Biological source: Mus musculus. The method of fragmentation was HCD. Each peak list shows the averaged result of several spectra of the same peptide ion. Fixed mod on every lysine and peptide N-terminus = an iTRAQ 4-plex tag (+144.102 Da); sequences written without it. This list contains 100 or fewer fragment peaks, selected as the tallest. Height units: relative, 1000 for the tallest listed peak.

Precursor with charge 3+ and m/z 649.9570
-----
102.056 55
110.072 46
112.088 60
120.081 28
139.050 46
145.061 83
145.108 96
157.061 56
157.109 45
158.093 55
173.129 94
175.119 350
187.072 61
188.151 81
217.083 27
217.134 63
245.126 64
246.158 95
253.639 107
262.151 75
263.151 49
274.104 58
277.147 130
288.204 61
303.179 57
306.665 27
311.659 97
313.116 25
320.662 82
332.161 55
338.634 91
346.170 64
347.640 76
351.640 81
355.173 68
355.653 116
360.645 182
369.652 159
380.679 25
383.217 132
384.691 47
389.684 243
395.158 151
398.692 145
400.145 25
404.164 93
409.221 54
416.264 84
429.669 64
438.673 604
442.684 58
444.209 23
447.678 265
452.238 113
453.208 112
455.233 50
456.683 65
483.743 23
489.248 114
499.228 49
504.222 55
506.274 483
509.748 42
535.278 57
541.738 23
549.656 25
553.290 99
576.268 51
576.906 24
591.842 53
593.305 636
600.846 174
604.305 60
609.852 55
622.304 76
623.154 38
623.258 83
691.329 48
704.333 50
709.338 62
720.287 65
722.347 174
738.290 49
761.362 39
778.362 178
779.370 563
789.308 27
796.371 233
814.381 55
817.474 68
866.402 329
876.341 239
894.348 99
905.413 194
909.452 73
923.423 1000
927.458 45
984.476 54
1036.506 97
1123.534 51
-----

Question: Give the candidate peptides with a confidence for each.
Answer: THS(ph)TSSSIGSGESPFSR
Certainty: probable, 90%
Other contenders: THST(ph)SSSIGSGESPFSR (unlikely, 5%)
Same sequence; the site is what is uncertain.

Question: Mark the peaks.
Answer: y9 (923.423), y5 (593.305), y7 (779.370), y4 (506.274), y1 (175.119), y8 (866.402), b7-H2O++ (447.678), y9-H2O (905.413), b5-H2O++ (360.645), y6 (722.347), b5++ (369.652), b2 (383.217), b4-H3PO4++ (277.147), y4-NH3 (489.248), b3-H3PO4 (452.238), y9-H2O++ (453.208), y4++ (253.639), b7-H2O (894.348), b4-H3PO4 (553.290), y10 (1036.506), intact tag (145.108), b1 (246.158), b6-H2O++ (404.164), int. GS (145.061), b5-H3PO4++ (320.662), y2 (262.151), b5-H2O (720.287), b7++ (456.683), y2-NH3 (245.126), int. GE (187.072), Imm-R-NH3 (112.088), int. SGE (274.104), Imm-E (102.056), b8-H2O++ (504.222), y1-NH3 (158.093), int. SPF (332.161), b7-H3PO4 (814.381), y3 (409.221), y11 (1123.534), y6-H2O (704.333), b5 (738.290), Imm-H (110.072), y1-H2O (157.109), b8-H3PO4 (927.458), y10-H2O++ (509.748), y7-H2O (761.362), Imm-F (120.081), int. ES (217.083), b9++ (541.738)

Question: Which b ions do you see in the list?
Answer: b1, b2, b5, b7 and b9.

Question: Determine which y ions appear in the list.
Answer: y1, y2, y3, y4, y5, y6, y7, y8, y9, y10 and y11.

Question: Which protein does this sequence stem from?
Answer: Protein NDRG3 (Ndrg3, Q9QYF9), residues 329 to 345.

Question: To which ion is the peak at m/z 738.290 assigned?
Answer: m/z 738.290 corresponds to b5, i.e. the first 5 residues (THSTS), charge 1+.